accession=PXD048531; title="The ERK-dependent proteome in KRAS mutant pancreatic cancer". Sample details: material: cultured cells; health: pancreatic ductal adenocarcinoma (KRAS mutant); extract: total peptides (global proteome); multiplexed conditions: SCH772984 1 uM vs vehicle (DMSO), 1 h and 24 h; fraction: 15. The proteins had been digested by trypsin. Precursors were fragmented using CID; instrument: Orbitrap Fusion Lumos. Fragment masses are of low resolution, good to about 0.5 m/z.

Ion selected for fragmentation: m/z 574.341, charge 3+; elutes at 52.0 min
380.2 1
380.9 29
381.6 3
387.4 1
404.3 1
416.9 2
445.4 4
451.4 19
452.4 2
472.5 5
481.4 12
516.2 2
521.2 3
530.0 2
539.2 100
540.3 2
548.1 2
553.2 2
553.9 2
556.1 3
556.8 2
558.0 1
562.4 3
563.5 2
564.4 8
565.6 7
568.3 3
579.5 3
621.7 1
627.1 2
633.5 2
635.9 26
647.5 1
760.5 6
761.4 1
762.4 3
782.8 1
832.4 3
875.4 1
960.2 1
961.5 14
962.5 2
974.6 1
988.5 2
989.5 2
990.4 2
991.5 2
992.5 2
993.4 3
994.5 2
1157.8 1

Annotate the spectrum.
{"y4(2+)": 380.9, "b5(2+)": 416.9, "y5(2+)": 445.4, "y1": 451.4, "y1 isotope": 452.4, "b6(2+)": 481.4, "b7(2+)": 530.0, "y2": 564.4, "prec-18(3+)": 568.3, "b8(2+)": 579.5, "b9(2+)": 635.9, "y4": 760.5, "y4 isotope": 761.4, "b5": 832.4, "b6": 961.5, "b6 isotope": 962.5}

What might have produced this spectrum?
[TMTpro]-VENGQEPVIK[TMTpro]
Est. probability: 0.99
Other contenders: nothing close